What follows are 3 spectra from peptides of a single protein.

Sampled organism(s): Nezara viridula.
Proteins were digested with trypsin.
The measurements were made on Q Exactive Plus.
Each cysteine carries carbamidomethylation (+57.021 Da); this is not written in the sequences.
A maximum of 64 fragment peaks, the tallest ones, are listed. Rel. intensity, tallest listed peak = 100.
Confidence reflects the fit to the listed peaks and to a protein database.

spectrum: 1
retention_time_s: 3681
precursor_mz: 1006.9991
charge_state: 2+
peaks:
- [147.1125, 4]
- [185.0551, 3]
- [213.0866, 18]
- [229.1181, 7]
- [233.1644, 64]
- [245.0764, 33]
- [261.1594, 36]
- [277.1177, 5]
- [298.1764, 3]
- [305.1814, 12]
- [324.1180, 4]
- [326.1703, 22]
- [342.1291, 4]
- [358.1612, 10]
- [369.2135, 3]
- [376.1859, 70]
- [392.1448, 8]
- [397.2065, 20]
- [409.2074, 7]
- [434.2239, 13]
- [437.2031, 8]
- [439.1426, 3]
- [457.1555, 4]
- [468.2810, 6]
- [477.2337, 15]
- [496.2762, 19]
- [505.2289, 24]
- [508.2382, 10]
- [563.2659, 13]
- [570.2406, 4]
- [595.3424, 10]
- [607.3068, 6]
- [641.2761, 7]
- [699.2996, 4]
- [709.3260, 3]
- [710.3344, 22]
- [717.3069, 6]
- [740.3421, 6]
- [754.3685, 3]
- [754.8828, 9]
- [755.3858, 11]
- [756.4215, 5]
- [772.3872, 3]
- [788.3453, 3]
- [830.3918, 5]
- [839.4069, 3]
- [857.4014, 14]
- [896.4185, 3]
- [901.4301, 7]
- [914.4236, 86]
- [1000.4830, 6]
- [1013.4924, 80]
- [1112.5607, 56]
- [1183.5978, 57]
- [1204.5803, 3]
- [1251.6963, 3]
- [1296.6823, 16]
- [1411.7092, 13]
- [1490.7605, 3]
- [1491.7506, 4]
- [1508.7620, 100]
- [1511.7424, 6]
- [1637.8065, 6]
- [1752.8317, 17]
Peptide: FLDEPDLAVVGFFEESAK
Probability: 0.99
Annotated peaks: y14 1508.7620, y8 914.4236, y9 1013.4924, b3 376.1859, a2 233.1644, y11 1183.5978, y10 1112.5607, b2 261.1594, DE internal 245.0764, b4 505.2289, y6 710.3344, PDL internal 326.1703, PDLA internal 397.2065, PDLAV internal 496.2762, PD internal 213.0866, y16 1752.8317, y12 1296.6823, a4 477.2337, y7 857.4014, y13 1411.7092, y4 434.2239, y5 563.2659, y3 305.1814, y14++ isotope 755.3858, PDLAVV internal 595.3424, LDE internal 358.1612, y14++ 754.8828, LD internal 229.1181, b8 901.4301, b6 717.3069, y15 1637.8065, b7 830.3918, FE internal 277.1177, DEP-H2O internal 324.1180, DEPD internal 457.1555, y1 147.1125, DEP internal 342.1291, b6-H2O 699.2996, y8-H2O 896.4185, y14-H2O 1490.7605

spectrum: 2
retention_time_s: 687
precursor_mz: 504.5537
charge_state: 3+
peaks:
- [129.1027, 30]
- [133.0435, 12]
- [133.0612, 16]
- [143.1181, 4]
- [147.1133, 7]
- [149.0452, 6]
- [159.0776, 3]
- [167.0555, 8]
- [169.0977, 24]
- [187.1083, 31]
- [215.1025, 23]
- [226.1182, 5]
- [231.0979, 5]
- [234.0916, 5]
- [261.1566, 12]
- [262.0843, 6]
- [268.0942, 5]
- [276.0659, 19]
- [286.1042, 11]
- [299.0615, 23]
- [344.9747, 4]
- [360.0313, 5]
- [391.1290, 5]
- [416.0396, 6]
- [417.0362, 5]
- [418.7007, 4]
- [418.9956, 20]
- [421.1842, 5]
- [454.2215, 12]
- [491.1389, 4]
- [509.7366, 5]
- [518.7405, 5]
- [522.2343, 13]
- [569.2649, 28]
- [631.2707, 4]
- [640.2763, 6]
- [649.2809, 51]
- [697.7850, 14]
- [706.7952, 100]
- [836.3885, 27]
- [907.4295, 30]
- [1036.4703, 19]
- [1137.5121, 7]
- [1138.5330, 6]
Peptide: VDCTEAGKETCNK
Probability: 0.99
Annotated peaks: y12++ 706.7952, y11++ 649.2809, a2 187.1083, y1-H2O 129.1027, y8 907.4295, y10++ 569.2649, y7 836.3885, b2 215.1025, DC internal 276.0659, y9 1036.4703, y12-H2O++ 697.7850, y4 522.2343, imm. C(cam) 133.0435, y2 261.1566, y8++ 454.2215, y10 1137.5121, y1 147.1133, y11-H2O++ 640.2763, CT internal 262.0843, CTE internal 391.1290, CT-CO internal 234.0916, y3 421.1842, TE internal 231.0979, y9-H2O++ 509.7366, y9++ 518.7405, y7++ 418.7007

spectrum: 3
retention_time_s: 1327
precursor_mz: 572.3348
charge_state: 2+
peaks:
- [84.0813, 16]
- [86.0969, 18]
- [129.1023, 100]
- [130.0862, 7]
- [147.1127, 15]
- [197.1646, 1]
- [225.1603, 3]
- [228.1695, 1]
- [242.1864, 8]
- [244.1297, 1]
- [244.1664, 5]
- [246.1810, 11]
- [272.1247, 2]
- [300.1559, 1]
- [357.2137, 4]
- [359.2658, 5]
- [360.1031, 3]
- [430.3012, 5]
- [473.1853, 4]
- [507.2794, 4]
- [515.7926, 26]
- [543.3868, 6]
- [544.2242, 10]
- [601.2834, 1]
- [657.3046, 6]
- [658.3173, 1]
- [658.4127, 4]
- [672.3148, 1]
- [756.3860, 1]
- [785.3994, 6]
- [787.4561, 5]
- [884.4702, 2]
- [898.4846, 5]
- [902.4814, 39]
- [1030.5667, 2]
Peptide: LKDEDIAIVK
Probability: 0.99
Annotated peaks: y1-H2O 129.1023, y8 902.4814, y9++ 515.7926, imm. L/I 86.0969, imm. K-NH3 84.0813, y1 147.1127, y2 246.1810, b2 242.1864, y1-NH3 130.0862, b7 785.3994, y5 543.3868, b8 898.4846, y4 430.3012, y7 787.4561, y3 359.2658, y6 658.4127, DEDI internal 473.1853, b3 357.2137, y9-NH3++ 507.2794, b2-NH3 225.1603, DED internal 360.1031, y8-H2O 884.4702, y9 1030.5667, DIA internal 300.1559, b5 601.2834, y2-H2O 228.1695, KD internal 244.1297

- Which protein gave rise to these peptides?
  Protein disulfide-isomerase (NEZAVI_LOCUS3568, A0A9P0H442).

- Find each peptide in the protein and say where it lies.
  VDCTEAGKETCNK (82-94), FLDEPDLAVVGFFEESAK (148-165), LKDEDIAIVK (411-420).

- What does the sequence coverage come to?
  They cover 8% of the protein, 41 of its 492 residues.